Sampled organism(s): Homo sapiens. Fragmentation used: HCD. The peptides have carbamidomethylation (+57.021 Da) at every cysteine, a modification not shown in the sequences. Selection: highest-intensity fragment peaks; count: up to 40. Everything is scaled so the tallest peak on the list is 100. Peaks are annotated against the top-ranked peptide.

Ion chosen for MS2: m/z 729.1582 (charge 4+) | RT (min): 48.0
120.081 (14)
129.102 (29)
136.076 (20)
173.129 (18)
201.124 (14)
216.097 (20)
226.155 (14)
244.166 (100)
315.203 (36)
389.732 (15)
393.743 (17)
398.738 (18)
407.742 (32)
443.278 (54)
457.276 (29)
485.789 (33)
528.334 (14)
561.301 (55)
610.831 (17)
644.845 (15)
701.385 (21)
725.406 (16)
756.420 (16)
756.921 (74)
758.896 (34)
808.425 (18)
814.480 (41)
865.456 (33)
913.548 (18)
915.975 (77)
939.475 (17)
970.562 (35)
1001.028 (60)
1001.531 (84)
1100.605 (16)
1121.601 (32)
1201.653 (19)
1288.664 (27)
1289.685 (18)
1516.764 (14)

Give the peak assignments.
244.166 -> y2+ +PK; 315.203 -> y3+ +A; 1001.531 -> y9+; 1100.605 -> y10+ +V; 1201.653 -> y11+ +T; 1288.664 -> y12+ +S; 644.845 -> y12++; 701.385 -> y13++ +L; 1516.764 -> y14+ +D; 758.896 -> y14++; 808.425 -> y15++ +V; 865.456 -> y16++ +N; 915.975 -> y17++ +T; 1001.028 -> y19++ +GI; 814.480 -> b7+; 407.742 -> b7++; 913.548 -> b8+ +V; 457.276 -> b8++; 970.562 -> b9+ +G; 485.789 -> b9++; 756.921 -> b14++; 129.102 -> y1-H2O+; 226.155 -> y2-H2O+; 120.081 -> b2-NH3++; 398.738 -> b7-H2O++; 173.129 -> internal-IS-CO; 201.124 -> internal-IS; 216.097 -> internal-TN

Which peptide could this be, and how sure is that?
#1 RVKISTEVGITNVDLSTVDKDQSIAPK: 0.90